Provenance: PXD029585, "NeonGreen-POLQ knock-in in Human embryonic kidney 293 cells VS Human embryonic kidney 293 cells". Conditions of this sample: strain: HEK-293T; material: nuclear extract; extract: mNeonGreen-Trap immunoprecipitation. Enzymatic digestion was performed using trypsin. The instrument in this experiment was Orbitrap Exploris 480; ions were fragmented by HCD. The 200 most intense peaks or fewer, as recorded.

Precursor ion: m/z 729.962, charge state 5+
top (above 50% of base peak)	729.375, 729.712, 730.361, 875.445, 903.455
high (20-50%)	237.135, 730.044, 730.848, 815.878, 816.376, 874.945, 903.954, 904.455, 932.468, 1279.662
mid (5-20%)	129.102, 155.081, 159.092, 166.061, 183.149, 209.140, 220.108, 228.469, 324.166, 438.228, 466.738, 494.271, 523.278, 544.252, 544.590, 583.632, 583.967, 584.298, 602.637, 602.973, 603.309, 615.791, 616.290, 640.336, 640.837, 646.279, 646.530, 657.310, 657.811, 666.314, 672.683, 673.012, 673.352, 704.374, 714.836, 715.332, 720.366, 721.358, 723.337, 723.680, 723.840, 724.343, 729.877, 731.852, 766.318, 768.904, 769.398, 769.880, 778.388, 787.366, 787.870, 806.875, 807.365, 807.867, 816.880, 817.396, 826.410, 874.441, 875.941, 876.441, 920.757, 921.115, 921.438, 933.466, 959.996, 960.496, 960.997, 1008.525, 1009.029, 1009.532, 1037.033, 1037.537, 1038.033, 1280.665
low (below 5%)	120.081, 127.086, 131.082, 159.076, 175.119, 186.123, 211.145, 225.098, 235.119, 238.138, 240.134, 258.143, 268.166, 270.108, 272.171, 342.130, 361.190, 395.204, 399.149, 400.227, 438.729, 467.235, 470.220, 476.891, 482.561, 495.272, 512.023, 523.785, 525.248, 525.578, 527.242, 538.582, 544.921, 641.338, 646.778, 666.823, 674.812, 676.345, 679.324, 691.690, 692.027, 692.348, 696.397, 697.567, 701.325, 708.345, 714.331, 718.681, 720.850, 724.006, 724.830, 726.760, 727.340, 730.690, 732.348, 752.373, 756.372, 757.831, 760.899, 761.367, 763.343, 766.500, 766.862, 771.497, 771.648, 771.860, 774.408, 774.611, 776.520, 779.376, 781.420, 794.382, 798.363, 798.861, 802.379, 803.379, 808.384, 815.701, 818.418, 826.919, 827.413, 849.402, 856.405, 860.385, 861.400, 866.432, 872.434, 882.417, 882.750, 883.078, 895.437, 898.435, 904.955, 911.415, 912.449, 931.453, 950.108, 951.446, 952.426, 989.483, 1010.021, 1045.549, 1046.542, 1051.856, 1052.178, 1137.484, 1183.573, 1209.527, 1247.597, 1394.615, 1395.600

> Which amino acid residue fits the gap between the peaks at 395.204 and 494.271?
Spacing 99.067 -> valine (V), residue mass 99.068.

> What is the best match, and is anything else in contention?
VHSAVWNGNHGATNQGPLGPDEKPHLGPGPSHQPR [confident]

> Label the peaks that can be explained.
internal-GP-CO: 127.086
internal-SA-CO: 131.082
internal-GP: 155.081
internal-SA: 159.076
imm W: 159.092
y1: 175.119
internal-PL-CO: 183.149
a2: 209.140
internal-PL: 211.145
internal-HS: 225.098
internal-PH: 235.119
b2: 237.135
b2 13C: 238.138
internal-EK-H2O: 240.134
internal-EK: 258.143
internal-GPL: 268.166
internal-GPD: 270.108
y2: 272.171
b3: 324.166
internal-PDE: 342.130
y6++: 361.190
b4: 395.204
internal-GPDE: 399.149
y3: 400.227
y8++: 438.228
y8++ 13C: 438.729
y9++: 466.738
y9++ 13C: 467.235
internal-PDEK: 470.220
b14+++: 482.561
b5: 494.271
b5 13C: 495.272
y10++: 523.278
b15+++: 525.248
b15+++ 13C: 525.578
b16+++: 544.252
b16+++ 13C: 544.590
b16+++ 13C2: 544.921
y16+++: 583.632
y16+++ 13C: 583.967
y16+++ 13C2: 584.298
y17+++: 602.637
y17+++ 13C: 602.973
y17+++ 13C2: 603.309
b12++: 615.791
b12++ 13C: 616.290
y12++: 640.336
y12++ 13C: 640.837
y12++ 13C2: 641.338
b13-H2O++: 657.310
b13-H2O++ 13C: 657.811
b13++: 666.314
y19+++: 672.683
y19+++ 13C: 673.012
y19+++ 13C2: 673.352
y20+++: 691.690
y20+++ 13C: 692.027
b14-H2O++: 714.331
b14-H2O++ 13C: 714.836
b14-H2O++ 13C2: 715.332
b14++: 723.337
b14++ 13C: 723.840
b14++ 13C2: 724.343
y7-NH3: 761.367
y14++: 768.904
y7: 778.388
b15++: 787.366
b15++ 13C: 787.870
b16-H2O++: 806.875
b16-NH3++: 807.365
b16-NH3++ 13C: 807.867
b16++: 815.878
b16++ 13C: 816.376
b16++ 13C2: 816.880
y15++: 826.410
y15++ 13C: 826.919
y16-NH3++: 866.432
y16++: 874.945
y8: 875.445
y8 13C: 876.441
y17++: 903.455
y17++ 13C: 903.954
y17++ 13C2: 904.455
y17++ 13C3: 904.955
y9: 932.468
y9 13C: 933.466
y18++: 959.996
y18++ 13C: 960.496
y18++ 13C2: 960.997
y29+++: 989.483
y19++: 1008.525
y19++ 13C: 1009.029
y19++ 13C2: 1009.532
y20++: 1037.033
y20++ 13C: 1037.537
y20++ 13C2: 1038.033
y10: 1045.549
y12: 1279.662
y12 13C: 1280.665

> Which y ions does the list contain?
y1, y2, y3, y6, y7, y8, y9, y10, y12, y14, y15, y16, y17, y18, y19, y20 and y29.